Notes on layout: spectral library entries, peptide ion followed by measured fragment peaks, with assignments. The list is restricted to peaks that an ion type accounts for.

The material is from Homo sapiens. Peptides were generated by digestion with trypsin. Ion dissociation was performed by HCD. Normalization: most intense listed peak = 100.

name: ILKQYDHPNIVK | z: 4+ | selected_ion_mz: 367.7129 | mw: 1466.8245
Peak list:
(110.07 22) = immonium H;
(129.10 100) = y1-H2O;
(130.09 25) = y1-NH3;
(136.08 9) = immonium Y;
(147.11 38) = y1;
(199.18 12) = a2;
(246.18 10) = y2;
(285.68 23) = y5^2;
(325.19 12) = internal PNI;
(414.56 12) = y10^3;
(452.25 27) = y11^3;
(473.31 10) = y4;
(548.29 17) = y9-H2O^2;
(548.78 25) = y9-NH3^2;
(557.29 11) = y9^2;
(570.36 25) = y5;
(621.34 17) = y10^2
Confidence: 0.99